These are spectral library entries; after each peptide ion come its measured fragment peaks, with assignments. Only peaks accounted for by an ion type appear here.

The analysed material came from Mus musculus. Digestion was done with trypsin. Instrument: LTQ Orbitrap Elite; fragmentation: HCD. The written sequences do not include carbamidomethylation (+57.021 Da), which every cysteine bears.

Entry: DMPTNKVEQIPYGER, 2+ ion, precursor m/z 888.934
991.480,999 (y8)
621.298,858 (y5)
1090.552,854 (y9)
765.898,696 (y13²⁺)
175.118,352 (y1)
862.439,335 (y7)
1218.645,313 (y10)
441.245,244 (int PTNK)
219.079,219 (a2)
313.150,188 (int PTN)
734.379,176 (y6)
1332.679,175 (y11)
604.273,170 (y5-NH3)
1433.735,166 (y12)
757.389,161 (y13-NH3²⁺)
831.420,149 (y14²⁺)
1530.787,146 (y13)
243.145,139 (int NK)
199.107,137 (int PT)
295.140,136 (int PTN-H2O)
540.313,126 (int PTNKV)
171.112,119 (int PT-CO)
786.371,98 (b7)
247.073,91 (b2)
666.849,86 (y11²⁺)
242.150,84 (int QI)
Estimated confidence: 0.99

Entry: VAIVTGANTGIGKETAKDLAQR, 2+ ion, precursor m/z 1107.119
487.302,999 (y4)
1098.607,914 (precursor-NH3²⁺)
284.198,832 (b3)
1216.671,769 (y11)
966.032,514 (y19²⁺ 13C)
916.492,435 (y18²⁺ 13C)
1098.112,380 (precursor-H2O²⁺)
1386.778,373 (y13)
1830.987,369 (y18)
865.467,361 (y17²⁺)
1031.555,358 (y9)
915.995,346 (y18²⁺)
175.119,323 (y1)
902.514,320 (y8)
1602.873,296 (y15 13C)
171.112,276 (b2)
965.532,272 (y19²⁺)
1601.882,261 (y15)
1729.952,260 (y17)
801.451,243 (y7)
1487.822,214 (y14)
602.331,171 (y5)
374.215,165 (y3)
383.268,164 (b4)
1930.041,137 (y19)
Estimated confidence: 0.99